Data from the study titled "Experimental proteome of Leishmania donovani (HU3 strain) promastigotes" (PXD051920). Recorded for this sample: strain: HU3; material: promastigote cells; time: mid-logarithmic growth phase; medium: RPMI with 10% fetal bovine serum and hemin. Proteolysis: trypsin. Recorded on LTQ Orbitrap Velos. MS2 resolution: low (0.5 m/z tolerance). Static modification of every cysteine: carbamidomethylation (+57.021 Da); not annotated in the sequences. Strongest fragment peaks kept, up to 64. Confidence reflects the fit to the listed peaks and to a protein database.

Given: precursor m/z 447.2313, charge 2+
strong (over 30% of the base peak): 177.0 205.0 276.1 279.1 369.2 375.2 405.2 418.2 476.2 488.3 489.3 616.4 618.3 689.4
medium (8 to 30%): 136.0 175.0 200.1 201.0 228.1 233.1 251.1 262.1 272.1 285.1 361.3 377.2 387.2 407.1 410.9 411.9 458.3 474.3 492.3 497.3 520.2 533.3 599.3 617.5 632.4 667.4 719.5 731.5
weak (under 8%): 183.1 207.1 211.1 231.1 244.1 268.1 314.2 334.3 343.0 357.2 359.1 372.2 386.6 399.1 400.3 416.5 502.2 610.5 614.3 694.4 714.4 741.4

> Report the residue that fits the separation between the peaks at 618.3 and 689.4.
The difference is 71.1, which corresponds to alanine (A), residue mass 71.0.

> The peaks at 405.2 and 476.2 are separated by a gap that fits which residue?
Peak-to-peak difference 71.0; matches alanine (A), residue mass 71.0.

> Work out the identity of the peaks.
175.0 is y(1); 262.1 is y(2); 361.3 is y(3); 418.2 is y(4); 489.3 is y(5); 618.3 is y(6); 689.4 is y(7); 205.0 is b(2); 276.1 is b(3); 405.2 is b(4); 476.2 is b(5); 533.3 is b(6); 632.4 is b(7); 244.1 is y(2)-18; 400.3 is y(4)-18; 387.2 is b(4)-18; 458.3 is b(5)-18; 614.3 is b(7)-18; 177.0 is a(2); 377.2 is a(4)

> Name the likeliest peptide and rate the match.
GFAEAGVSR 99%

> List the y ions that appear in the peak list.
y1, y2, y3, y4, y5, y6 and y7.

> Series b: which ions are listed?
b2, b3, b4, b5, b6 and b7.

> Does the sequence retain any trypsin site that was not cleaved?
Count: 0.

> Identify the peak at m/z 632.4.
The signal at m/z 632.4 corresponds to b(7), namely the first 7 residues (GFAEAGV), charge 1+.